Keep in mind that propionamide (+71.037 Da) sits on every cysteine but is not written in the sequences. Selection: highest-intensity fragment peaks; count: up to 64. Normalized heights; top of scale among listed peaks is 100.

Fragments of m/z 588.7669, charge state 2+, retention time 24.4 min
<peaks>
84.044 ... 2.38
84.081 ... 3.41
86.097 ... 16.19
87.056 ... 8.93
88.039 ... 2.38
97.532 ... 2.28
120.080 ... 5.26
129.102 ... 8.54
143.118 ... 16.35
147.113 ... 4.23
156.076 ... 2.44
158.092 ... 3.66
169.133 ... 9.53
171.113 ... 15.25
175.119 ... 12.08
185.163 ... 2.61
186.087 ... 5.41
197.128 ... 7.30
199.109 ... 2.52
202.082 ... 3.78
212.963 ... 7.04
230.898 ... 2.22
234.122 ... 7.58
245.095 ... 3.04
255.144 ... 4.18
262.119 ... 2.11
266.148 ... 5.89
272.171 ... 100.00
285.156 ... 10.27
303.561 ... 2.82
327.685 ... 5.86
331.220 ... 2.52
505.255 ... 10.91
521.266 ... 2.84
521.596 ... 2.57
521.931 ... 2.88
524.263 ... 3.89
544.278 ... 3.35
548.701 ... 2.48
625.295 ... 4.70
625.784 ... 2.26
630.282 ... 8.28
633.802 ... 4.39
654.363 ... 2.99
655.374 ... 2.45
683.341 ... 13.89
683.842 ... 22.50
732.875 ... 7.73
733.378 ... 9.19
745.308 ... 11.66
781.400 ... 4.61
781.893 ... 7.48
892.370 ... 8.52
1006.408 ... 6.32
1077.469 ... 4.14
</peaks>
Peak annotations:
175.119 → y1 +R
272.171 → y2 +P
630.282 → y5 +END
745.308 → y6 +D
892.370 → y7 +F
1077.469 → y9 +AN
171.113 → b2 +VA
285.156 → b3 +N
158.092 → y1-NH3
255.144 → y2-NH3
143.118 → a2
186.087 → int(AN)
234.122 → int(NF-CO)
262.119 → int(NF)
84.044 → imm. E-H2O
87.056 → imm. N
88.039 → imm. D
120.080 → imm. F
Best match: VANFDENDPR
Match confidence: 0.99
Formula: C49H73N15O19
Explained intensity: 52%
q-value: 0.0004
Source protein: Rab GDP dissociation inhibitor beta (GDI2, P50397)
Location: 147-156
Neutral mass: 1175.519 Da
Order not fixed by the main ion series: E6-D8

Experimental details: The sample was prepared from Bos taurus. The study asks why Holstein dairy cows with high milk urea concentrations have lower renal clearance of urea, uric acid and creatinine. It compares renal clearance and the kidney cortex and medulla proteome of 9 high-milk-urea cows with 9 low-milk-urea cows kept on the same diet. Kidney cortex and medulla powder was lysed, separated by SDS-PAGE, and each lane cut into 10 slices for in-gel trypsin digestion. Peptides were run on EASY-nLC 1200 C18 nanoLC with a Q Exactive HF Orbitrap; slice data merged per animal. Conditions of this sample: strain: German Holstein; material: kidney cortex and medulla; medium: total mixed ration, 15% crude protein. The protein sample was treated with trypsin for digestion. The spectra were recorded on Q Exactive HF.